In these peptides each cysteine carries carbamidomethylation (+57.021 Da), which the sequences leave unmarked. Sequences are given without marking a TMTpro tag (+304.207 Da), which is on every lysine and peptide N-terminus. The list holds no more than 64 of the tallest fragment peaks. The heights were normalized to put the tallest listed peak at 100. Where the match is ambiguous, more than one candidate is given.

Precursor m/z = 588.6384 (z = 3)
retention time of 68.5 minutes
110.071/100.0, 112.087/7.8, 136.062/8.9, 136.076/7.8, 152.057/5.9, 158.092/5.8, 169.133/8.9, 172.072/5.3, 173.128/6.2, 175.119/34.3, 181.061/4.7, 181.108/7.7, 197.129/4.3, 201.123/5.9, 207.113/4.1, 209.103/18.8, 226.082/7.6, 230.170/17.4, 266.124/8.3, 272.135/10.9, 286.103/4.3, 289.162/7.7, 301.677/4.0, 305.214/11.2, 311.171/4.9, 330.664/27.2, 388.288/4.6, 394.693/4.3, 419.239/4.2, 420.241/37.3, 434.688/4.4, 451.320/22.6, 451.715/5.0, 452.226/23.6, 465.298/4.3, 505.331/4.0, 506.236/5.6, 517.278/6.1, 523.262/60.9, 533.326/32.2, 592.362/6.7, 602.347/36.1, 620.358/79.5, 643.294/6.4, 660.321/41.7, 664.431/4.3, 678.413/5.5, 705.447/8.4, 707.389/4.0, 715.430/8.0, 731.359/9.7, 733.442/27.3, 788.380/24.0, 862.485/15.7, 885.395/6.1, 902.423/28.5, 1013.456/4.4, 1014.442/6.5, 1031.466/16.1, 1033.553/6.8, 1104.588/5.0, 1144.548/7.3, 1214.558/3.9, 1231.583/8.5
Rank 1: DLSLENGAHAYNR - 99%
Modifications: only the fixed ones; Monoisotopic mass: 1762.8923 Da; Explained intensity: 85%; Bonds covered: 12 of 12; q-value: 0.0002
Ions assigned:
110.071/100.0 <immonium H>, 112.087/7.8 <immonium R-NH3>, 136.062/8.9 <?>, 136.076/7.8 <immonium Y>, 152.057/5.9 <?>, 158.092/5.8 <y1-NH3>, 169.133/8.9 <?>, 172.072/5.3 <NG internal>, 173.128/6.2 <LS-CO internal>, 175.119/34.3 <y1>, 181.061/4.7 <?>, 181.108/7.7 <AH-CO internal>, 197.129/4.3 <?>, 201.123/5.9 <LS internal>, 207.113/4.1 <?>, 209.103/18.8 <AH internal>, 226.082/7.6 <?>, 230.170/17.4 <?>, 266.124/8.3 <GAH internal>, 272.135/10.9 <y2-NH3>, 286.103/4.3 <?>, 289.162/7.7 <y2>, 301.677/4.0 <?>, 305.214/11.2 <whole tag>, 311.171/4.9 <?>, 330.664/27.2 <y5^2>, 388.288/4.6 <?>, 394.693/4.3 <y7^2>, 419.239/4.2 <?>, 420.241/37.3 <b1>, 434.688/4.4 <?>, 451.320/22.6 <?>, 451.715/5.0 <y8^2>, 452.226/23.6 <y3>, 465.298/4.3 <?>, 505.331/4.0 <a2>, 506.236/5.6 <y4-NH3>, 517.278/6.1 <?>, 523.262/60.9 <y4>, 533.326/32.2 <b2>, 592.362/6.7 <a3>, 602.347/36.1 <b3-H2O>, 620.358/79.5 <b3>, 643.294/6.4 <y5-NH3>, 660.321/41.7 <y5>, 664.431/4.3 <?>, 678.413/5.5 <?>, 705.447/8.4 <a4>, 707.389/4.0 <?>, 715.430/8.0 <b4-H2O>, 731.359/9.7 <y6>, 733.442/27.3 <b4>, 788.380/24.0 <y7>, 862.485/15.7 <b5>, 885.395/6.1 <y8-NH3>, 902.423/28.5 <y8>, 1013.456/4.4 <y9-H2O>, 1014.442/6.5 <y9-NH3>, 1031.466/16.1 <y9>, 1033.553/6.8 <b7>, 1104.588/5.0 <b8>, 1144.548/7.3 <y10>, 1214.558/3.9 <y11-NH3>, 1231.583/8.5 <y11>

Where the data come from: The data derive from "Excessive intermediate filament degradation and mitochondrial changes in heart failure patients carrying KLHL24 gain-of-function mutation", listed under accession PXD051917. Species of origin: Homo sapiens. Protein digestion was performed with trypsin. Tandem mass spectra were obtained on Orbitrap Exploris 480 by means of HCD fragmentation.